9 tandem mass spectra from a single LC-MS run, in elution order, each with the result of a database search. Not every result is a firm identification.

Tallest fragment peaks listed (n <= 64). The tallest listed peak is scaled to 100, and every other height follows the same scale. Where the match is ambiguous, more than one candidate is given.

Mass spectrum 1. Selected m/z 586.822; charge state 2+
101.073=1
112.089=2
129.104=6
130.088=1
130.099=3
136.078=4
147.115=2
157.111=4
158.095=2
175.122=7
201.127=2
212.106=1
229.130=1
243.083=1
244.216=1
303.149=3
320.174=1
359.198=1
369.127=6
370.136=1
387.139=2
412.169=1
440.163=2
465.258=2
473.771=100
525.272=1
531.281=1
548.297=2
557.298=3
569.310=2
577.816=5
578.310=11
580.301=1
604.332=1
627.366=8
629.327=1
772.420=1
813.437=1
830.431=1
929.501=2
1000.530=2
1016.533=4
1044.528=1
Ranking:
- RPVSEMIQGR	90%
Formula: C48H85N17O15S
Calculated monoisotopic mass: 1171.6132 Da
Matched intensity: 20%
Bond coverage: 4 of 9
Source protein: Glycosyltransferase family 2 protein (CKN69_00245, A0A2R7ZXP6)
Stretches of unproven order: P2-E5, M6-I7, Q8-G9
Ion assignments: precursor-NH3(2+) at 578.310, y1 at 175.122, precursor-H2O(2+) at 577.816, y9 at 1016.533, y1-H2O at 157.111, y1-NH3 at 158.095, b5 at 569.310, imm(R-NH3) at 112.089, imm(Q) at 101.073, y5 at 604.332, b7 at 813.437

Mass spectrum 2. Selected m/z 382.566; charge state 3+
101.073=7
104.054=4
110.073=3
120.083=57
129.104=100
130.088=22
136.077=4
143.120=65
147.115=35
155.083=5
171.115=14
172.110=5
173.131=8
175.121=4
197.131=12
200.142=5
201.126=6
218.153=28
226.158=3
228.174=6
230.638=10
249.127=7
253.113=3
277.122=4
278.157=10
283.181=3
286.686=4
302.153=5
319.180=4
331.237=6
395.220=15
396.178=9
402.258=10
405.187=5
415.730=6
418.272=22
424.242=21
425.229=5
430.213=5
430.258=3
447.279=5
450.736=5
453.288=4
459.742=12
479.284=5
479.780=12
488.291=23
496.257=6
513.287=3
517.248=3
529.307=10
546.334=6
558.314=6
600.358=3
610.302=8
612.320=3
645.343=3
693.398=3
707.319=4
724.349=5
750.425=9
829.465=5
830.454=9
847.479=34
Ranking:
- AVKPGFQSIAK	99%
Formula: C53H88N14O14
Calculated monoisotopic mass: 1144.6604 Da
Matched intensity: 74%
Bond coverage: 9 of 10
Source protein: RNA-binding protein (CKN69_05275, A0A2R8A268)
Stretches of unproven order: A1-V2
Ion assignments: y1-H2O at 129.104, a2 at 143.120, imm(F) at 120.083, y1 at 147.115, y8 at 847.479, y2 at 218.153, y9(2+) at 488.291, y1-NH3 at 130.088, y4 at 418.272, y8(2+) at 424.242, b2 at 171.115, y9-NH3(2+) at 479.780, y5-NH3 at 529.307, y7 at 750.425, y8-NH3 at 830.454, imm(Q) at 101.073, y2-NH3 at 201.126, y5 at 546.334, y3 at 331.237, y8-NH3(2+) at 415.730, VK internal at 228.174, PGFQ internal at 430.213, PG internal at 155.083, PGF internal at 302.153, y8-H2O at 829.465, y9-H2O(2+) at 479.284, y2-H2O at 200.142, b5 at 453.288, b6 at 600.358, PGFQS internal at 517.248, y6 at 693.398, KPG internal at 283.181, KP internal at 226.158

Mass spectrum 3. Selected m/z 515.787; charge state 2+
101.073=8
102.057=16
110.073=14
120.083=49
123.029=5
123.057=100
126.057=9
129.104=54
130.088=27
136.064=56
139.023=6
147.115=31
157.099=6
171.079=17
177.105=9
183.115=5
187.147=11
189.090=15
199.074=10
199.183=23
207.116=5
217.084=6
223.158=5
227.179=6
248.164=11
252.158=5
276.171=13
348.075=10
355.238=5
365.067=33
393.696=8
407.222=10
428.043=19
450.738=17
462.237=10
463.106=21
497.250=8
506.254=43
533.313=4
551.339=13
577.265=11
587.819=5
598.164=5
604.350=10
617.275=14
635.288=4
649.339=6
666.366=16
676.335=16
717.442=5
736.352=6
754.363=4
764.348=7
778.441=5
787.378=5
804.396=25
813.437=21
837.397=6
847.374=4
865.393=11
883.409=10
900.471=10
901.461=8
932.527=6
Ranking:
- IIQVDGETR	90%
Formula: C43H75N13O16
Calculated monoisotopic mass: 1029.5455 Da
Matched intensity: 15%
Bond coverage: 5 of 8
Source protein: DNA-binding protein (CKN69_10545, A0A7Z8CXD5)
Stretches of unproven order: G6-E7, T8-R9
Ion assignments: y7 at 804.396, a2 at 199.183, y6 at 676.335, imm(E) at 102.057, y2 at 276.171, y5 at 577.265, y4 at 462.237, y7-H2O(2+) at 393.696, imm(Q) at 101.073, b2 at 227.179, b3 at 355.238

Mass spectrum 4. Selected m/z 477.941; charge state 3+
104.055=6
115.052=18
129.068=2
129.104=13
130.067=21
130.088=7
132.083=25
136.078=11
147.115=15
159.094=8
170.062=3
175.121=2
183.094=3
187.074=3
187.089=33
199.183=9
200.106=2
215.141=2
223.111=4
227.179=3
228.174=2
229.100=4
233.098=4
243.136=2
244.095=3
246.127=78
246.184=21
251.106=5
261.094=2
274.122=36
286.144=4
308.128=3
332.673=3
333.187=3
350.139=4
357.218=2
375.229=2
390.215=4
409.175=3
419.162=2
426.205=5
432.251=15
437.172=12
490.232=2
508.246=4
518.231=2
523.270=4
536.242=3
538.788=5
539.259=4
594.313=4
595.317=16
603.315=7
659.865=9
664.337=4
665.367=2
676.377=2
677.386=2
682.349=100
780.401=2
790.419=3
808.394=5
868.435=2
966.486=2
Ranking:
- ILENGTKVEMAVK	90%
Formula: C62H110N16O20S
Calculated monoisotopic mass: 1430.7803 Da
Matched intensity: 17%
Bond coverage: 5 of 12
Source protein: Co-chaperonin GroES (groES, A0A2R7ZWK1)
Stretches of unproven order: E3-K7, V8-A11
Ion assignments: y2 at 246.184, y1 at 147.115, y1-H2O at 129.104, y12(2+) at 659.865, a2 at 199.183, y11(2+) at 603.315, y1-NH3 at 130.088, imm(M) at 104.055, y11-H2O(2+) at 594.313, b2 at 227.179, y2-H2O at 228.174, y6 at 676.377

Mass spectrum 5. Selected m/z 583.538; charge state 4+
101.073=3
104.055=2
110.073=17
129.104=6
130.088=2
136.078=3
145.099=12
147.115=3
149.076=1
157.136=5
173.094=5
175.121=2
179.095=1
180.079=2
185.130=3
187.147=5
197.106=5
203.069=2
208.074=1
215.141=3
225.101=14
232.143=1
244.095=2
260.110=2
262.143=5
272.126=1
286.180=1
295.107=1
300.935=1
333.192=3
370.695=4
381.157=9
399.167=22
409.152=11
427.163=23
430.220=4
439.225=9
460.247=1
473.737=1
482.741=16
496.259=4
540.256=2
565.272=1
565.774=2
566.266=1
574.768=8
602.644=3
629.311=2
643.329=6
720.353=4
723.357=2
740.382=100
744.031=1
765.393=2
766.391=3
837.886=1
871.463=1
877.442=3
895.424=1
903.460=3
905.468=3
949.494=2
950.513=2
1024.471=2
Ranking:
- TAGGELKDGTYTLEEKNFDDK	90%
Formula: C100H155N25O39
Calculated monoisotopic mass: 2330.0914 Da
Matched intensity: 12%
Bond coverage: 7 of 20
Stretches of unproven order: G3-K7, D8-L13, E15-D19
Ion assignments: a2 at 145.099, y1-H2O at 129.104, y2 at 262.143, b2 at 173.094, y19(3+) at 720.353, imm(Y) at 136.078, y1 at 147.115, y8 at 1024.471, y1-NH3 at 130.088, y14(2+) at 837.886, y20(3+) at 744.031, y7 at 895.424

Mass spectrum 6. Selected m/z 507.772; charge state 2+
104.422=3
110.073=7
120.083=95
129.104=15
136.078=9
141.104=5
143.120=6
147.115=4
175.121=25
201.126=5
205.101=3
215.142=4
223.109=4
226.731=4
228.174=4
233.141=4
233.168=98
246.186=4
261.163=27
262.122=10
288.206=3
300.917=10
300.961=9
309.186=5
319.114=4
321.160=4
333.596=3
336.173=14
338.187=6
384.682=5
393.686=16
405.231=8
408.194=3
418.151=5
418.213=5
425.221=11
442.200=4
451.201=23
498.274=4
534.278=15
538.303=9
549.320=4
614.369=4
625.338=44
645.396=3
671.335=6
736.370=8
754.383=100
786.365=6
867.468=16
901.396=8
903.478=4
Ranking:
- FLESLSYR	99%
Formula: C47H71N11O14
Calculated monoisotopic mass: 1013.5182 Da
Matched intensity: 65%
Bond coverage: 7 of 7
Stretches of unproven order: none
Ion assignments: y6 at 754.383, a2 at 233.168, imm(F) at 120.083, y5 at 625.338, b2 at 261.163, y1 at 175.121, y7 at 867.468, y3 at 425.221, imm(Y) at 136.078, y4 at 538.303, y6-H2O at 736.370, y2 at 338.187, SL internal at 201.126, y2-NH3 at 321.160, y3-NH3 at 408.194

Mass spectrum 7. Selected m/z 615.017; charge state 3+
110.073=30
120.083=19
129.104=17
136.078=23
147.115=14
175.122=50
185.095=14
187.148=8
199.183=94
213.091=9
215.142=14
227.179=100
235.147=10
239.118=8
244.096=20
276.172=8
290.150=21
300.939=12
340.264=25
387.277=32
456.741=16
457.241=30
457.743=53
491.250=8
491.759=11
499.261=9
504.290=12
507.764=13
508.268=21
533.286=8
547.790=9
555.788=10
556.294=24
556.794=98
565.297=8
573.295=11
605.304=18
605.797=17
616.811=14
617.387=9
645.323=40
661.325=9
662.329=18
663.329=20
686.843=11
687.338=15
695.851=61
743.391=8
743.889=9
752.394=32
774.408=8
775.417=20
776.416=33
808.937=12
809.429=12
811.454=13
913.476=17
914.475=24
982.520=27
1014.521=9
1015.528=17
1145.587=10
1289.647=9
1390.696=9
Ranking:
- ILILTGSYGNGHLEVTR	99%
Formula: C82H135N23O25
Calculated monoisotopic mass: 1841.9999 Da
Matched intensity: 48%
Bond coverage: 11 of 16
Stretches of unproven order: G9-N10, G11-L13, E14-V15
Ion assignments: b2 at 227.179, a2 at 199.183, y13(2+) at 695.851, y1 at 175.122, y12(2+) at 645.323, y14(2+) at 752.394, imm(H) at 110.073, y9 at 982.520, b3 at 340.264, imm(Y) at 136.078, y13-NH3(2+) at 687.338, y11(2+) at 616.811, LT internal at 215.142, y7 at 811.454, y4 at 504.290, y15(2+) at 808.937, y10(2+) at 573.295, y13-H2O(2+) at 686.843, y9(2+) at 491.759, y10 at 1145.587, y14-NH3(2+) at 743.889, y13 at 1390.696, y12 at 1289.647, y2 at 276.172, LT-CO internal at 187.148, y14-H2O(2+) at 743.391

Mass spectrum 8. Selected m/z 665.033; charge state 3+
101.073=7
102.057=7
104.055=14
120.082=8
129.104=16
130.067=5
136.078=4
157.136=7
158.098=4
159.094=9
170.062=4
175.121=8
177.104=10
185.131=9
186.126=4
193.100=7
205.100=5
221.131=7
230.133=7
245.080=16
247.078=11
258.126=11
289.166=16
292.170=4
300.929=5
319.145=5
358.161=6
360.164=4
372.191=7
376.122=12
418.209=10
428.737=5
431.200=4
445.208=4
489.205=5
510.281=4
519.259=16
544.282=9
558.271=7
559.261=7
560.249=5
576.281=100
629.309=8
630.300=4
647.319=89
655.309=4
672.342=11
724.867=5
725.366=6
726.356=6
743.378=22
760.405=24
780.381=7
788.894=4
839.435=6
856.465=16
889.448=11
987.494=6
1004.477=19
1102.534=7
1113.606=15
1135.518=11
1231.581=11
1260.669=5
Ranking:
- WAIAYKFPAEEAQTIVR	90%
Formula: C94H141N23O25
Calculated monoisotopic mass: 1992.0469 Da
Matched intensity: 10%
Bond coverage: 4 of 16
Source protein: DNA ligase (ligA, A0A7Z8D0D8)
Stretches of unproven order: W1-A2, I3-K6, P8-V16
Ion assignments: y10 at 1113.606, b2 at 258.126, imm(W) at 159.094, imm(F) at 120.082, y1 at 175.121, a2 at 230.133, imm(E) at 102.057, y11 at 1260.669, imm(Y) at 136.078

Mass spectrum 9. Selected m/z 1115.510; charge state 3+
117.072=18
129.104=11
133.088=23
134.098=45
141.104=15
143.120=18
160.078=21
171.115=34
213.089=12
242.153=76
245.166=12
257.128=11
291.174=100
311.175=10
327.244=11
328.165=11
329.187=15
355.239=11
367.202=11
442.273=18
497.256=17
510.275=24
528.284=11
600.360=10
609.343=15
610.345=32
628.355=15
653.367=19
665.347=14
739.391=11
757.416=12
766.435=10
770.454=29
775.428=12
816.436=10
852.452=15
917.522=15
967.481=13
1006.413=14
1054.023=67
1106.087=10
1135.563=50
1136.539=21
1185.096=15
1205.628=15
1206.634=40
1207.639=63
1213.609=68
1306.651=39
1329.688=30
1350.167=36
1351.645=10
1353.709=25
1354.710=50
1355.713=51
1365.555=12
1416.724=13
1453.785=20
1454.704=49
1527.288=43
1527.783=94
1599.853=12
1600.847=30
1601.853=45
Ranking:
- C(+57.02)M(+15.99)DHYLAVEETPDFGFSPDAEFPIINGEK	60%
Ion assignments: y12 at 1329.688, y7 at 770.454, y8 at 917.522, b8 at 1006.413, y12(2+) at 665.347, y13 at 1416.724, b11 at 1365.555, y1-H2O at 129.104

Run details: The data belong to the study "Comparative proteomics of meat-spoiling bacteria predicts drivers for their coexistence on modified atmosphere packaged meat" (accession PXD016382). Conditions of this sample: material: bacterial cells; medium: meat simulation medium; time: exponential growth phase. The digestion used trypsin. Mass spectrometer Q Exactive HF-X, fragmentation HCD.